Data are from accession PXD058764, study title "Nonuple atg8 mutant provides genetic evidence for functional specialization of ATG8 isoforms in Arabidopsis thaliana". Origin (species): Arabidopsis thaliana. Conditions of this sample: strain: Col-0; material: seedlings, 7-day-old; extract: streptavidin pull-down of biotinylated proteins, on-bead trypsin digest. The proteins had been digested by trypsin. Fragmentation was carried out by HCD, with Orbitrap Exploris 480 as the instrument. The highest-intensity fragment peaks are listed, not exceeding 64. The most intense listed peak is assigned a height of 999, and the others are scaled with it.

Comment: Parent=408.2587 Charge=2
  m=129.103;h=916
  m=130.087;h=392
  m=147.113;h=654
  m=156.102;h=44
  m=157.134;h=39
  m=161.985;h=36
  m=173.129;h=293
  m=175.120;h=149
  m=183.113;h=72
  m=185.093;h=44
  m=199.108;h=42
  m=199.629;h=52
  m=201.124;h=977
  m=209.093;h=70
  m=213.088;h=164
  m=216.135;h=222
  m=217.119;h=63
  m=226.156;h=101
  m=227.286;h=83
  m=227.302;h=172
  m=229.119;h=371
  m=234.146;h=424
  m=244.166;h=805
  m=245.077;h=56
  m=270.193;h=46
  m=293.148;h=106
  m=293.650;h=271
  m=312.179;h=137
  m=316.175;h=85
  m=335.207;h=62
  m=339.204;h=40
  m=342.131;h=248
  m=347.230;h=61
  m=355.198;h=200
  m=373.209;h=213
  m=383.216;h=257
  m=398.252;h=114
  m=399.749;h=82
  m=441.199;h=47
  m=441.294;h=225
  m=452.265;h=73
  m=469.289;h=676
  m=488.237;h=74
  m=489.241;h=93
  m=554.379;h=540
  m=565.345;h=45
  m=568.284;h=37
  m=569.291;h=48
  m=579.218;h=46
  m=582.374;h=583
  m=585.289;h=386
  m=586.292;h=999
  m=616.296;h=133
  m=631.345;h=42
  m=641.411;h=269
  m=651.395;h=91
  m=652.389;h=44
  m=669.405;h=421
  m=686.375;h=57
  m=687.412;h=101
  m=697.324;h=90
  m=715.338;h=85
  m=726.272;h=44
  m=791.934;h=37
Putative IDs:
- RLQALSK [65%]
Measured neutral mass: 814.503 Da
Peaks accounted for:
147.113	y1
234.146	y2
347.230	y3
270.193	b2
398.252	b3
469.289	b4
582.374	b5
669.405	b6
335.207	b6++
129.103	y1-H2O
130.087	y1-NH3
216.135	y2-H2O
217.119	y2-NH3
201.124	y4-NH3++
452.265	b4-NH3
565.345	b5-NH3
651.395	b6-H2O
441.294	a4
554.379	a5
641.411	a6
399.749	precursor-NH3++